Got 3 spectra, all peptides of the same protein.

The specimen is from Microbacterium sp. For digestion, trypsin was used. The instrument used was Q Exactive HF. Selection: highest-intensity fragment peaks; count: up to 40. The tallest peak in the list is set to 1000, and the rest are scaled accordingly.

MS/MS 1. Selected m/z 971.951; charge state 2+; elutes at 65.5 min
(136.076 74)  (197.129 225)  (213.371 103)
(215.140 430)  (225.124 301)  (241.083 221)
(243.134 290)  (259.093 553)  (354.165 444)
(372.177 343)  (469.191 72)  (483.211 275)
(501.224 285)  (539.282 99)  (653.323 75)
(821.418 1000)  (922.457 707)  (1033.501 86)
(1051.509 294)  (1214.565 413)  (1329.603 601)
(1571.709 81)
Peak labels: {"y5": 539.282, "y6 +N": 653.323, "y8 +PA": 821.418, "y9 +T": 922.457, "y10 +E": 1051.509, "y11 +Y": 1214.565, "y12 +D": 1329.603, "y14 +EL": 1571.709, "b2 +EL": 243.134, "b3 +E": 372.177, "b4 +E": 501.224, "y10-H2O": 1033.501, "b2-H2O": 225.124, "b3-H2O": 354.165, "b4-H2O": 483.211, "a2": 215.140, "int(EE-H2O)": 241.083, "int(EE)": 259.093, "Y immonium": 136.076}
Peptide: ELEELDYETPANSGFTK (0.99)

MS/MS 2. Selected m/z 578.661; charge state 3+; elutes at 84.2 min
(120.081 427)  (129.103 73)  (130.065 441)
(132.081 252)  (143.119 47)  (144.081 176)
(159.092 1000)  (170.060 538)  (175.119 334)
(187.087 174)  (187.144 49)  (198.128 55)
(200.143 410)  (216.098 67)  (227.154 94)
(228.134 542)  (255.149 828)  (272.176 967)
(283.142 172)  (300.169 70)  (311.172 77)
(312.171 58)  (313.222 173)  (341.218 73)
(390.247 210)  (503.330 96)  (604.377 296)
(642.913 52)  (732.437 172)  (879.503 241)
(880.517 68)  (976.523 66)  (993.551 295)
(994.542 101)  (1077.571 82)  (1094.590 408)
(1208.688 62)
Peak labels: {"y1 +R": 175.119, "y3 +SK": 390.247, "y4 +I": 503.330, "y5 +T": 604.377, "y6 +Q": 732.437, "y7 +F": 879.503, "y8 +N": 993.551, "y9 +T": 1094.590, "b2 +WL": 300.169, "y8-NH3": 976.523, "y9-NH3": 1077.571, "a2": 272.176, "int(TN)": 216.098, "int(LGG)": 228.134, "int(LGGL)": 341.218, "F immonium": 120.081, "W immonium": 159.092}
Peptide: WLGGLLTNFQTISKR (0.99)

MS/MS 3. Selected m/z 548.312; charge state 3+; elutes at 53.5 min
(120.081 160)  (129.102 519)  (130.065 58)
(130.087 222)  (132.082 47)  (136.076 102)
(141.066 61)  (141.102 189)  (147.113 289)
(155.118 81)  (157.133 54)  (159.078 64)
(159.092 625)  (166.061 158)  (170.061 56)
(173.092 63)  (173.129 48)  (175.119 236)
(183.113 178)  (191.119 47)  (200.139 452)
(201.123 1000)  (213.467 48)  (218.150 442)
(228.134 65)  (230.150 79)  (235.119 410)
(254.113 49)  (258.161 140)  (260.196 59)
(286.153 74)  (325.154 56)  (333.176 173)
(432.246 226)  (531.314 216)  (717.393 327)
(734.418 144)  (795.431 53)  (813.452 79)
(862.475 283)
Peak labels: {"y1 +K": 147.113, "y2 +A": 218.150, "y3 +D": 333.176, "y4 +V": 432.246, "y5 +V": 531.314, "y6 +W": 717.393, "b2 +NL": 228.134, "b8": 813.452, "y1-H2O": 129.102, "y1-NH3": 130.087, "y2-NH3": 201.123, "b8-H2O": 795.431, "a2": 200.139, "int(SA-H2O)": 141.066, "int(SA)": 159.078, "int(TK)": 230.150, "int(WV-CO)": 258.161, "int(WV)": 286.153, "W immonium": 159.092}
Peptide: NLTKTPSAIWVVDAK (0.99)

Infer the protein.
30S ribosomal protein S2 (rpsB, A0ACD4B1K3, Microbacterium maritypicum).

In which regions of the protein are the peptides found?
WLGGLLTNFQTISKR (96-110), ELEELDYETPANSGFTK (116-132), NLTKTPSAIWVVDAK (154-168).

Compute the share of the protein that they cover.
The coverage comes to 47 of 316 residues, or 15%.